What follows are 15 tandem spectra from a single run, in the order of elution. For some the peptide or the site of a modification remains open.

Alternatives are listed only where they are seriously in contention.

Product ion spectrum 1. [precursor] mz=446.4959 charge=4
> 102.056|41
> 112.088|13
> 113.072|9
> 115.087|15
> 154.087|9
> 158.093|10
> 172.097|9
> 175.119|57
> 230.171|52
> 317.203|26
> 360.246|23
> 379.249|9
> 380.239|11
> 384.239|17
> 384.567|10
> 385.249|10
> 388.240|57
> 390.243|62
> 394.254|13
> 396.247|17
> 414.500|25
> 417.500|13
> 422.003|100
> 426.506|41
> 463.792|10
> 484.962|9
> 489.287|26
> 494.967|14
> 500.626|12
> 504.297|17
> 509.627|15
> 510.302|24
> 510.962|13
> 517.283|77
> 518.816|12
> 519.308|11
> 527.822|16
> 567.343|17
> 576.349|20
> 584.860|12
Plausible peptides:
- [TMT6plex]-SAEPQRSS[Phospho]VK[TMT6plex]R, probability 0.50
- [TMT6plex]-SAEPQRS[Phospho]SVK[TMT6plex]R, probability 0.45
The doubt is over which residue is modified.
Source protein: Capping protein inhibiting regulator of actin like (Cracdl, E9Q3M9)
Annotation, assuming the first: 422.003 precursor-H3PO4^4 | 517.283 b3 | 175.119 y1 | 388.240 b2 | 230.171 tag ion | 102.056 imm E | 317.203 b1 | 489.287 a3 | 360.246 a2 | 394.254 y5-H3PO4^2 | 112.088 imm R-NH3 | 584.860 y8-H3PO4^2 | 158.093 y1-NH3

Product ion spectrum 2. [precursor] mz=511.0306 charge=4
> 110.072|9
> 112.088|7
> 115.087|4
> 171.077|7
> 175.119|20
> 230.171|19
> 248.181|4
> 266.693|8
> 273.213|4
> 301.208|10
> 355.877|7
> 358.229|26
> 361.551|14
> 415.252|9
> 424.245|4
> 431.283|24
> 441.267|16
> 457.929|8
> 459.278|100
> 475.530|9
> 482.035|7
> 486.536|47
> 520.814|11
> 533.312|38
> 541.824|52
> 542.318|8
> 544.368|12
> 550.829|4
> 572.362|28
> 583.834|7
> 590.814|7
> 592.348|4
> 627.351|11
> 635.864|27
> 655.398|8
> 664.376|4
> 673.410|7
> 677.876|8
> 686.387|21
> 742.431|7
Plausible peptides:
- [TMT6plex]-AGTITSTPNRNS[Phospho]K[TMT6plex]R, probability 0.90
- [TMT6plex]-AGTITST[Phospho]PNRNSK[TMT6plex]R, probability 0.10
The doubt is over which residue is modified.
Modified residues: a TMT 6/10/11-plex tag on the N-terminus, phosphorylation on S12 and a TMT 6/10/11-plex tag on K13; Monoisotopic mass: 2040.0883 Da; Precursor mass error: +2.4 ppm; Source protein: Protein phosphatase 1H (Ppm1h, Q3UYC0)
Annotation, assuming the first: 459.278 b3 | 541.824 y7-H3PO4^2 | 486.536 precursor-H3PO4^4 | 572.362 b4 | 635.864 y9-H3PO4^2 | 358.229 b2 | 431.283 a3 | 686.387 y10-H3PO4^2 | 175.119 y1 | 230.171 tag ion | 441.267 b3-H2O | 544.368 a4 | 301.208 b1 | 266.693 y2^2 | 655.398 b5-H2O | 673.410 b5 | 590.814 y7^2 | 742.431 b6-H2O | 112.088 imm R-NH3 | 592.348 y8-H3PO4^2 | 273.213 a1

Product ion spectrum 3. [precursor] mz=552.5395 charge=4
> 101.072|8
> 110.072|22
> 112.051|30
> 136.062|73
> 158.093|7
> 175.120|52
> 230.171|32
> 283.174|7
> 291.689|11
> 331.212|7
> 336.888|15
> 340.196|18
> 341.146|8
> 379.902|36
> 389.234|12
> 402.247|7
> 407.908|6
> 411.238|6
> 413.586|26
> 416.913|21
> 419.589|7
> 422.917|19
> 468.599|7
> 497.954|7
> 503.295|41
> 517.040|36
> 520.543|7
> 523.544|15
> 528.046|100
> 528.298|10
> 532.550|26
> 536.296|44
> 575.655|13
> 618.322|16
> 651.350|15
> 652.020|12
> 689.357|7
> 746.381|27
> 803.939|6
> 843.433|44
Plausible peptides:
- [TMT6plex]-RSHS[Phospho]K[TMT6plex]ETPGADTQVR, probability 0.60
- [TMT6plex]-RS[Phospho]HSK[TMT6plex]ETPGADTQVR, probability 0.25
- [TMT6plex]-RSHSK[TMT6plex]ET[Phospho]PGADTQVR, probability 0.15
The doubt is over which residue is modified.
Source protein: Voltage-dependent N-type calcium channel subunit alpha-1B (Cacna1b, O55017)
Annotation, assuming the first: 528.046 precursor-H3PO4^4 | 175.120 y1 | 843.433 y8 | 503.295 y4 | 230.171 tag ion | 746.381 y7 | 110.072 imm H | 340.196 b4-H3PO4^2 | 618.322 y5 | 528.298 precursor-H3PO4^4 iso1 | 101.072 imm Q | 341.146 int PGAD | 402.247 y3 | 689.357 y6 | 158.093 y1-NH3 | 803.939 b11-H3PO4^2

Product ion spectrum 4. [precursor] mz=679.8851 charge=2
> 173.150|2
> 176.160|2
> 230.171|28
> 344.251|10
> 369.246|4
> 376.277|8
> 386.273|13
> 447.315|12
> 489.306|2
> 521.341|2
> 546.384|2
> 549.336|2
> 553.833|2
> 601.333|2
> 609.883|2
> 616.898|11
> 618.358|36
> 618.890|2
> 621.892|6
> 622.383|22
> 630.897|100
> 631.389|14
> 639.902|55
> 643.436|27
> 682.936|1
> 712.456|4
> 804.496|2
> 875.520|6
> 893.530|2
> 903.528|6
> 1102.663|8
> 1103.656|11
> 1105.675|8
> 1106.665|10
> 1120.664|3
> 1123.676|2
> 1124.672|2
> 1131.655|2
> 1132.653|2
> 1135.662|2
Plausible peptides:
- [TMT6plex]-RYS[Phospho]PVAK[TMT6plex], probability 0.99
Modified residues: a TMT 6/10/11-plex tag on the N-terminus, phosphorylation on S3 and a TMT 6/10/11-plex tag on K7; Monoisotopic mass: 1357.7525 Da; Precursor mass error: +2.3 ppm; Source protein: Disks large homolog 4 (Dlg4, Q62108)
Annotation: 630.897 precursor-H3PO4^2 | 618.358 b3-H3PO4 | 230.171 tag ion | 643.436 y4 | 386.273 b1 | 447.315 y2 | 376.277 y1 | 875.520 y6-H3PO4 | 712.456 y5-H3PO4 | 521.341 a2 | 546.384 y3 | 549.336 b2

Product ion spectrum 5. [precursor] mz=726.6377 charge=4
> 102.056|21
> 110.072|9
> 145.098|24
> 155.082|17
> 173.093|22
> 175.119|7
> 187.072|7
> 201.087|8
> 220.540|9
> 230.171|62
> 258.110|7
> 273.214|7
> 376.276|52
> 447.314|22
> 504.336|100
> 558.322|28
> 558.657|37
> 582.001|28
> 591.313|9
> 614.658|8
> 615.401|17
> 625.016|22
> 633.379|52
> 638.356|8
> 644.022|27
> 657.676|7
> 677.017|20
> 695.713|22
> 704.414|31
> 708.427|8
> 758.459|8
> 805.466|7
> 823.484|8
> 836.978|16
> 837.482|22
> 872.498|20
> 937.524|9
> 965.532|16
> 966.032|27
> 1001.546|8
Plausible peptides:
- [TMT6plex]-SK[TMT6plex]K[TMT6plex]ES[Phospho]GEGAEAEGATAEGAK[TMT6plex], probability 0.50
- [TMT6plex]-S[Phospho]K[TMT6plex]K[TMT6plex]ESGEGAEAEGATAEGAK[TMT6plex], probability 0.50
The doubt is over which residue is modified.
Source protein: Myristoylated alanine-rich C-kinase substrate (Marcks, P26645)
Annotation, assuming the first: 504.336 y3 | 230.171 tag ion | 376.276 y1 | 633.379 y4 | 704.414 y5 | 966.032 b13-H3PO4^2 iso1 | 145.098 int AT-CO | 173.093 int AT | 837.482 b10-H3PO4^2 iso1 | 447.314 y2 | 102.056 imm E | 872.498 b11-H3PO4^2 | 615.401 b5-H3PO4^2 | 155.082 int AT-H2O | 965.532 b13-H3PO4^2 | 836.978 b10-H3PO4^2 | 201.087 int AE | 614.658 b11^3 | 708.427 b7-H3PO4^2 | 657.676 b12^3 | 805.466 y6 | 258.110 int EGA | 187.072 int GE

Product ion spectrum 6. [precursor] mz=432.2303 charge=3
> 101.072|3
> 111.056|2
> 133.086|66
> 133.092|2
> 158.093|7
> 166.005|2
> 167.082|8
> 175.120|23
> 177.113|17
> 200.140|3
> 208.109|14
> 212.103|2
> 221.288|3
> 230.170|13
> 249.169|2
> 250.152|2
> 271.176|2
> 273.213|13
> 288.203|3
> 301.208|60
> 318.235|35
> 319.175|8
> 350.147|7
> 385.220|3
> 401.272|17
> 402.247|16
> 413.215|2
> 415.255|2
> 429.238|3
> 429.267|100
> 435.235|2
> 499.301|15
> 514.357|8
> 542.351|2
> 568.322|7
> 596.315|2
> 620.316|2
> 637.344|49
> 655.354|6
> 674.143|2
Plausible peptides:
- [TMT6plex]-AQISS[Phospho]PNLR, probability 0.90
- [TMT6plex]-AQIS[Phospho]SPNLR, probability 0.10
The doubt is over which residue is modified.
Modified residues: a TMT 6/10/11-plex tag on the N-terminus and phosphorylation on S5; Monoisotopic mass: 1293.6645 Da; Precursor mass error: +3.5 ppm; Source protein: SH3 and PX domain-containing protein 2A (Sh3pxd2a, O89032)
Annotation, assuming the first: 429.267 b2 | 301.208 b1 | 175.120 y1 | 401.272 a2 | 402.247 y3 | 499.301 y4 | 230.170 tag ion | 273.213 a1 | 514.357 a3 | 568.322 y5-H3PO4 | 158.093 y1-NH3 | 655.354 y6-H3PO4 | 385.220 y3-NH3 | 101.072 imm Q | 288.203 y2 | 542.351 b3 | 250.152 y4^2 | 271.176 y2-NH3 | 212.103 int PN

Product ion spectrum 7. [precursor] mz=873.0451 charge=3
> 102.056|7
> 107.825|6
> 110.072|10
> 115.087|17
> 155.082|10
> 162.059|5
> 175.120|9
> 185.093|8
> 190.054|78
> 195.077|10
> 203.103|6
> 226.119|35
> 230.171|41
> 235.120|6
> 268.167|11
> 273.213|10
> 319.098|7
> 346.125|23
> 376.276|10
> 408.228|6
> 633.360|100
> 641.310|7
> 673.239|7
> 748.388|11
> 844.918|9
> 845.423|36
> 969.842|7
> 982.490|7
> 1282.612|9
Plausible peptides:
- [Acetyl]-M[Oxidation]ETDAPQPGLAS[Phospho]PDSPHDPC[Carbamidomethyl]K[TMT6plex], probability 0.75
- [Acetyl]-M[Oxidation]ETDAPQPGLASPDS[Phospho]PHDPC[Carbamidomethyl]K[TMT6plex], probability 0.15
The doubt is over which residue is modified.
Source protein: RNA-binding protein Musashi homolog 1 (Msi1, Q61474)
Annotation, assuming the first: 633.360 y3 | 190.054 b1 | 230.171 tag ion | 226.119 int PQ | 346.125 int ETD | 748.388 y4 | 268.167 int PGL | 376.276 y1 | 155.082 int PG | 110.072 imm H | 844.918 y14-H3PO4^2 | 185.093 int SP | 641.310 y9^2 | 102.056 imm E | 319.098 b2 | 235.120 int PH | 162.059 a1

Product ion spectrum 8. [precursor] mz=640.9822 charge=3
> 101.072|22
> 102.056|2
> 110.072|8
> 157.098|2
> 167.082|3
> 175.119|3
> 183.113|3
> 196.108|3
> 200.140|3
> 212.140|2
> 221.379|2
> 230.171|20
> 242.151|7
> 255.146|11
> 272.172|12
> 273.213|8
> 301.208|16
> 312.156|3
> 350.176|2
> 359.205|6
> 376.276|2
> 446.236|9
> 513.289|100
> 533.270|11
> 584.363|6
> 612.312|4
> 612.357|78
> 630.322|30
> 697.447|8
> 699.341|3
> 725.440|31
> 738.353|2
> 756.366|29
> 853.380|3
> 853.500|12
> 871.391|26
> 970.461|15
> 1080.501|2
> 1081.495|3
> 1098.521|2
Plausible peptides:
- [TMT6plex]-APDVLQVDGS[Phospho]PSSSPR, probability 0.99
Modified residues: a TMT 6/10/11-plex tag on the N-terminus and phosphorylation on S10; Monoisotopic mass: 1919.9193 Da; Precursor mass error: +2.9 ppm; Source protein: Cut-like homeobox 1 (Cux1, H3BLJ7)
Annotation: 513.289 b3 | 612.357 b4 | 725.440 b5 | 630.322 y6 | 756.366 y8-H3PO4 | 871.391 y9-H3PO4 | 101.072 imm Q | 230.171 tag ion | 301.208 b1 | 970.461 y10-H3PO4 | 272.172 y2 | 853.500 b6 | 255.146 y2-NH3 | 533.270 y5 | 446.236 y4 | 273.213 a1 | 697.447 a5 | 242.151 int LQ | 359.205 y3 | 584.363 a4 | 612.312 y6-H2O | 175.119 y1 | 312.156 int PDV | 699.341 y7-H3PO4 | 350.176 y7-H3PO4^2 | 1098.521 y11-H3PO4

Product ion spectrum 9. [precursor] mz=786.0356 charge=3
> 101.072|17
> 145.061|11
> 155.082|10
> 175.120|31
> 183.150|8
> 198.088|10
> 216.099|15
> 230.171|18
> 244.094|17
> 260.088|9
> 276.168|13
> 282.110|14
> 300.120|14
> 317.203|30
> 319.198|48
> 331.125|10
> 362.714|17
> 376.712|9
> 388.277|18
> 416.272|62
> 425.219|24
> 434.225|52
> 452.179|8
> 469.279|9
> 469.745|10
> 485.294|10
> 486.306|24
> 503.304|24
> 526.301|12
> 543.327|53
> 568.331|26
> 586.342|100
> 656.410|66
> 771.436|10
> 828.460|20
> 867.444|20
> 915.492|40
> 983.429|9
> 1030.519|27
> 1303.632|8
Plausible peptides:
- [TMT6plex]-SVST[Phospho]PSDAGSQDSGDLGPLTR, probability 0.95
Modified residues: a TMT 6/10/11-plex tag on the N-terminus and phosphorylation on T4; Monoisotopic mass: 2355.0794 Da; Precursor mass error: +2.4 ppm; Source protein: Cytoplasmic dynein 1 intermediate chain 1 (Dync1i1, O88485)
Annotation: 586.342 b4-H3PO4 | 656.410 y6 | 416.272 b2 | 543.327 y5 | 915.492 y9 | 175.120 y1 | 317.203 b1 | 1030.519 y10 | 486.306 y4 | 503.304 b3 | 828.460 y8 | 230.171 tag ion | 388.277 a2 | 101.072 imm Q | 244.094 int QD | 216.099 int SQ | 282.110 int PSD-H2O | 300.120 int PSD | 276.168 y2 | 526.301 y5-NH3 | 145.061 int GS | 485.294 b3-H2O | 155.082 int GP | 771.436 y7 | 198.088 int SQ-H2O | 331.125 int SQD | 469.279 y4-NH3 | 260.088 int DSG | 983.429 b7

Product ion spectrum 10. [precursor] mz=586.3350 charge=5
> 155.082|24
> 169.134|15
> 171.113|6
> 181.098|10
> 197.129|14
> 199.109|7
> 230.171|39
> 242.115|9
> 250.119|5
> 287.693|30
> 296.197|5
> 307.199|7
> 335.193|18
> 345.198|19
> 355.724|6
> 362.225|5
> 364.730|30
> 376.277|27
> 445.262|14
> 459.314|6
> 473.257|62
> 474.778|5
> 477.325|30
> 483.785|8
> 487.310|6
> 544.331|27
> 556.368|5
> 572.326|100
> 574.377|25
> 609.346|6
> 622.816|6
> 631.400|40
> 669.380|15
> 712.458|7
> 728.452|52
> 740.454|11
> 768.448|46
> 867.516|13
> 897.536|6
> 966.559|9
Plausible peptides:
- [TMT6plex]-DQVPVVPGSLK[TMT6plex]GQS[Phospho]PTAPGPTK[TMT6plex], probability 0.65
- [TMT6plex]-DQVPVVPGS[Phospho]LK[TMT6plex]GQSPTAPGPTK[TMT6plex], probability 0.20
- [TMT6plex]-DQVPVVPGSLK[TMT6plex]GQSPT[Phospho]APGPTK[TMT6plex], probability 0.10
The doubt is over which residue is modified.
Source protein: Microtubule-associated protein 6 (Map6, Q7TSJ2)
Annotation, assuming the first: 572.326 b3 | 473.257 b2 | 728.452 y5 | 768.448 b5 | 631.400 y4 | 230.171 tag ion | 287.693 y3^2 | 364.730 y5^2 | 477.325 y2 | 544.331 a3 | 376.277 y1 | 574.377 y3 | 155.082 int PG | 345.198 b1 | 169.134 int VP-CO | 669.380 b4 | 197.129 int VP | 445.262 a2 | 867.516 b6 | 740.454 a5 | 181.098 int PT-H2O | 242.115 int PGS | 712.458 int PGSLK[TMT6plex] | 199.109 int PT | 307.199 y4-H2O^2 | 171.113 int PT-CO | 355.724 y5-H2O^2 | 459.314 y2-H2O | 296.197 int VPV | 556.368 y3-H2O

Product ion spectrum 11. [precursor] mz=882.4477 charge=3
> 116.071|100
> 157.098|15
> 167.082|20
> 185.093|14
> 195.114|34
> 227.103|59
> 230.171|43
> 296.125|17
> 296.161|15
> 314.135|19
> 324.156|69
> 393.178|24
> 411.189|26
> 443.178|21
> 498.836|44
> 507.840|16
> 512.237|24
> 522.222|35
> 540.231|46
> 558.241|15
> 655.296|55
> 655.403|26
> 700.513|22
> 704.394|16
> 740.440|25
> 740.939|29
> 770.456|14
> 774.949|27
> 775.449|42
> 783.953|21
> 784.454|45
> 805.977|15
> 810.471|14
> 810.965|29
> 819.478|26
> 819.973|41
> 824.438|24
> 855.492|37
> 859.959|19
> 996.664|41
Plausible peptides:
- [TMT6plex]-LK[TMT6plex]LGGS[Phospho]PTNGNSAAPSPPESEP, probability 0.90
Modified residues: a TMT 6/10/11-plex tag on the N-terminus, a TMT 6/10/11-plex tag on K2 and phosphorylation on S6; Monoisotopic mass: 2644.3151 Da; Precursor mass error: +2.3 ppm; Source protein: Diphosphoinositol polyphosphate phosphohydrolase 3-alpha (Nudt10, P0C027)
Annotation: 116.071 y1 | 324.156 int PPE | 227.103 y2-H2O | 655.296 y6 | 540.231 y5-H2O | 498.836 b6-H3PO4^2 | 230.171 tag ion | 819.973 b13-H3PO4^2 iso1 | 996.664 b6-H3PO4 | 195.114 int PP | 740.939 b11-H3PO4^2 iso1 | 819.478 b13-H3PO4^2 | 411.189 int SPPE | 740.440 b11-H3PO4^2 | 824.438 b12-NH3^2 | 700.513 b2 | 783.953 b12-H3PO4^2 | 443.178 y4-H2O | 167.082 int PS-H2O | 859.959 b13-NH3^2 | 314.135 y3-H2O | 157.098 int PS-CO | 558.241 y5 | 185.093 int PS

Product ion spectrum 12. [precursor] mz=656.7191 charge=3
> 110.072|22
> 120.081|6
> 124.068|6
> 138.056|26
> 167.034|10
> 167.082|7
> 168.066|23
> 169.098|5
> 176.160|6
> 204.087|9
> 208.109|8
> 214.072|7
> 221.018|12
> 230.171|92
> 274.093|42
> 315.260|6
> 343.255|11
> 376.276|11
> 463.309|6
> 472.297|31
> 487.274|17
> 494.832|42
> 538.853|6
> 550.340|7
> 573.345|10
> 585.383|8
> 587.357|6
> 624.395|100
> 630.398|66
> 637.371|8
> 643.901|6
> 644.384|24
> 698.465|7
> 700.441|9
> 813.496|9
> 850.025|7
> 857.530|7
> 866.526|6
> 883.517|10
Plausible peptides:
- [TMT6plex]-IEILDS[Phospho]PASK[TMT6plex]K[TMT6plex], probability 0.98
Modified residues: a TMT 6/10/11-plex tag on the N-terminus, phosphorylation on S6, a TMT 6/10/11-plex tag on K10 and a TMT 6/10/11-plex tag on K11; Monoisotopic mass: 1967.1313 Da; Precursor mass error: +2.1 ppm; Source protein: NOP protein chaperone 1 (Nopchap1, Q9CX66)
Annotation: 230.171 tag ion | 494.832 y5^2 | 472.297 b2 | 376.276 y1 | 343.255 b1 | 813.496 b5 | 585.383 b3 | 698.465 b4 | 315.260 a1

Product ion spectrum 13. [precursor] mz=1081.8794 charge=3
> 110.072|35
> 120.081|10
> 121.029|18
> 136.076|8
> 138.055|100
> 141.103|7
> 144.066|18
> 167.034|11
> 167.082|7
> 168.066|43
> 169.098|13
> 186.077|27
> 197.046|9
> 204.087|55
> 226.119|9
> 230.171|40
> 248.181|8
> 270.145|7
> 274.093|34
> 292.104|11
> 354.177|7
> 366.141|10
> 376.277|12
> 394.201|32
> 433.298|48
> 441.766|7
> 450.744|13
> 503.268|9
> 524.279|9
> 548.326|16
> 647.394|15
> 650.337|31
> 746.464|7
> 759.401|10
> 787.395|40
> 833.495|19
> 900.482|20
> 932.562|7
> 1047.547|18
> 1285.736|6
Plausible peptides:
- [TMT6plex]-DASFHIFPATSTAESS[Phospho]PAANVSVVDGK[TMT6plex], probability 0.55
- [TMT6plex]-DASFHIFPATS[Phospho]TAESSPAANVSVVDGK[TMT6plex], probability 0.15
- [TMT6plex]-DASFHIFPATSTAES[Phospho]SPAANVSVVDGK[TMT6plex], probability 0.10
- [TMT6plex]-DASFHIFPAT[Phospho]STAESSPAANVSVVDGK[TMT6plex], probability 0.10
The doubt is over which residue is modified.
Source protein: Oxysterol-binding protein-related protein 6 (Osbpl6, Q8BXR9)
Annotation, assuming the first: 433.298 y2 | 787.395 b5 | 230.171 tag ion | 110.072 imm H | 394.201 b5^2 | 650.337 b4 | 900.482 b6 | 833.495 y6 | 1047.547 b7 | 548.326 y3 | 647.394 y4 | 169.098 int PA | 450.744 b6^2 | 376.277 y1 | 759.401 a5 | 120.081 imm F | 524.279 b7^2 | 503.268 b3 | 746.464 y5 | 270.145 int PAT | 932.562 y7 | 354.177 int PAAN | 141.103 int PA-CO | 1285.736 y11

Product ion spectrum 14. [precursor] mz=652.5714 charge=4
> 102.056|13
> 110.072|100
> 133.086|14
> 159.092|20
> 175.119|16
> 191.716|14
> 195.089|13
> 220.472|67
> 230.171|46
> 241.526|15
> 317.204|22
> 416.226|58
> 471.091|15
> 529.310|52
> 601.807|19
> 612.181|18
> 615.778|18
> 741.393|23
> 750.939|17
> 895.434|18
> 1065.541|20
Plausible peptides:
- [TMT6plex]-SFGSGTELGHWVTT[Phospho]PPDIPGSR, probability 0.70
- [TMT6plex]-SFGSGTELGHWVT[Phospho]TPPDIPGSR, probability 0.20
The doubt is over which residue is modified.
Source protein: Mitochondrial outer membrane protein SLC25A46 (Slc25a46, Q9CQS4)
Annotation, assuming the first: 110.072 imm H | 416.226 y4 | 529.310 y5 | 230.171 tag ion | 741.393 y7 | 317.204 b1 | 1065.541 b9 | 159.092 imm W | 601.807 b10^2 | 895.434 b7 | 175.119 y1 | 102.056 imm E | 195.089 int GH

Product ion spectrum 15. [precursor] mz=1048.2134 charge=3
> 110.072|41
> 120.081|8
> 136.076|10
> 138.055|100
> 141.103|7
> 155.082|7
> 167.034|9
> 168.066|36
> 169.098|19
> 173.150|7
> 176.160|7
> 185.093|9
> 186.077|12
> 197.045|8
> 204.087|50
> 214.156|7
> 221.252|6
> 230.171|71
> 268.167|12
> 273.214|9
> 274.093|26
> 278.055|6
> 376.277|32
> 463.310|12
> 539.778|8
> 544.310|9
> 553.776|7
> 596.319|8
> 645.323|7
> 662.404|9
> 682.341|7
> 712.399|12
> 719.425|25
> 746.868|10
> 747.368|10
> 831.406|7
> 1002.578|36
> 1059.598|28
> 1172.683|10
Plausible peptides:
- [TMT6plex]-AGWVS[Phospho]PC[Carbamidomethyl]HLSGEPAVLLGPSVGAQSK[TMT6plex], probability 0.90
Modified residues: a TMT 6/10/11-plex tag on the N-terminus, phosphorylation on S5, carbamidomethylation on C7 and a TMT 6/10/11-plex tag on K26; Monoisotopic mass: 3141.6088 Da; Precursor mass error: +3.0 ppm; Source protein: Retinoic acid-induced protein 1 (Rai1, Q61818)
Annotation: 230.171 tag ion | 110.072 imm H | 1002.578 y8 | 376.277 y1 | 1059.598 y9 | 719.425 y5 | 268.167 int PAV | 463.310 y2 | 712.399 b5-H3PO4 | 747.368 b12-H3PO4^2 iso1 | 746.868 b12-H3PO4^2 | 1172.683 y10 | 544.310 b3 | 273.214 a1 | 662.404 y4 | 682.341 b11-H3PO4^2 | 553.776 b8-H3PO4^2

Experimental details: Organism of origin: Mus musculus. Sample conditions: method: TMT labelled, phosphopeptide enrichment, LC-MS/MS. Digestion enzyme: trypsin. Dissociation method: HCD.